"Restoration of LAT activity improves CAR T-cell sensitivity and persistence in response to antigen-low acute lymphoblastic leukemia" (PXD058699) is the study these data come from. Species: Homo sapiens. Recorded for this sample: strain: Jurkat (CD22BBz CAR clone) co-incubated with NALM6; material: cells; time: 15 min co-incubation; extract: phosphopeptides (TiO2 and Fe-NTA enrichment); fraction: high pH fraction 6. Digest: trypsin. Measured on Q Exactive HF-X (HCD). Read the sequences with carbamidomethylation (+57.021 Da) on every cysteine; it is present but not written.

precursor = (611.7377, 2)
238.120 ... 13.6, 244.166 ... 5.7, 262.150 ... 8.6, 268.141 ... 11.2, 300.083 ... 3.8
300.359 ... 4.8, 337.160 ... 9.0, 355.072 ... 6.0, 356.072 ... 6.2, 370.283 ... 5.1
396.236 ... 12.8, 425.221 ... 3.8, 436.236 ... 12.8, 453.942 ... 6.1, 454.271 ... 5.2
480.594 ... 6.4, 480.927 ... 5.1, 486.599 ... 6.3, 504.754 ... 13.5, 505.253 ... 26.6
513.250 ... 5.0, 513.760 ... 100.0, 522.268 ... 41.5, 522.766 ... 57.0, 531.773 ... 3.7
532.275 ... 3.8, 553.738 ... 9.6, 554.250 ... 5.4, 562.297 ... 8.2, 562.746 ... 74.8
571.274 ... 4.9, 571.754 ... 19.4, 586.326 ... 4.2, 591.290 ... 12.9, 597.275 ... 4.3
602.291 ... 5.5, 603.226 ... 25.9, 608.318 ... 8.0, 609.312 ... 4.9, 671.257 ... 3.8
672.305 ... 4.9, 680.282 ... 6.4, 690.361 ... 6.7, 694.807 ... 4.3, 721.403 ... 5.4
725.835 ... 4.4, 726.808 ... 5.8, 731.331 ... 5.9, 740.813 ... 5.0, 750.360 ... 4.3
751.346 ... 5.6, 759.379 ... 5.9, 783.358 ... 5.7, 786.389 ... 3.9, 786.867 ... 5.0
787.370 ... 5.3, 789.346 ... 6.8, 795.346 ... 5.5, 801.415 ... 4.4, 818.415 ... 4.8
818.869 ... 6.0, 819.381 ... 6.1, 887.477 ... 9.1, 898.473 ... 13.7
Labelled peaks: y2 = 262.150, y3 = 425.221, y4 = 522.268, b2 = 268.141, y5-H3PO4 = 591.290, y5-H2O = 671.257, y6-H3PO4 = 690.361, b3-H3PO4 = 337.160, b4-H3PO4 = 436.236, parent-H3PO4 2+ = 562.746, parent-NH3 2+ = 603.226
Putative peptide: [Gln->pyro-Glu]-QRS[Phospho]VS[Phospho]PYSR, probability 99%
Modifications: cyclisation to pyroglutamate on the N-terminus, phosphorylation on S3 and phosphorylation on S5 | Chemical formula: C45H73N15O21P2 | Explained intensity: 29% | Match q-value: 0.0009 | Protein: Cyclin-dependent kinase 12 (CDK12, Q9NYV4) | Position in protein: 299-307 | Measured neutral mass: 1221.461 Da | Residues whose order the peaks leave open: Q1-R2, S3-S5, S8-R9